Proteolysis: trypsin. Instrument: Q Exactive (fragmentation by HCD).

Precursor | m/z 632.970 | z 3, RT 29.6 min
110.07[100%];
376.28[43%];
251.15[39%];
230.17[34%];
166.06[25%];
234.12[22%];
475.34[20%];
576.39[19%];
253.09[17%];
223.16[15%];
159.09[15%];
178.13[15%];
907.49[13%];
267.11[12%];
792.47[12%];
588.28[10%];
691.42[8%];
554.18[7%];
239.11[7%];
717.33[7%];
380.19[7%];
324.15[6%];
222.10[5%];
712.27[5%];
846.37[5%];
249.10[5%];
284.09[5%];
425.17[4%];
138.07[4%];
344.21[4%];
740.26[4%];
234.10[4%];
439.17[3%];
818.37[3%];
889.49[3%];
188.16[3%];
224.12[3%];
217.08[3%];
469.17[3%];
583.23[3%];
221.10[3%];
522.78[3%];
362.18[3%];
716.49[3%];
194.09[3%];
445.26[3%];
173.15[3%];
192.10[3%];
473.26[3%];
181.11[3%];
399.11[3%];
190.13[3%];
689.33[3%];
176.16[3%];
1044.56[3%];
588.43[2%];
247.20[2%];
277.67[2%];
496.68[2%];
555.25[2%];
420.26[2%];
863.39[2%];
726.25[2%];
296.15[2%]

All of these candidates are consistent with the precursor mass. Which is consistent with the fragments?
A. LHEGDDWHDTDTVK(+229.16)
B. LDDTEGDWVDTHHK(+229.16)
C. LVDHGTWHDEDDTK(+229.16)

A = LHEGDDWHDTDTVK(+229.16).

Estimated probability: 99%
Marked peaks:
- y(1), 376.28
- y(2), 475.34
- y(3), 576.39
- y(4), 691.42
- y(5), 792.47
- y(6), 907.49
- y(7), 1044.56
- y(7)++, 522.78
- b(2), 251.15
- b(3), 380.19
- y(6)-H2O, 889.49
- b(3)-H2O, 362.18
- a(2), 223.16
- DT internal, 217.08
- HE-CO internal, 239.11
- HE-H2O internal, 249.10
- HD internal, 253.09
- HE internal, 267.11
- WH-CO internal, 296.15
- WH internal, 324.15
- DWH internal, 439.17
- HDTD internal, 469.17
- immonium H, 110.07
- immonium W, 159.09
- tag ion, 230.17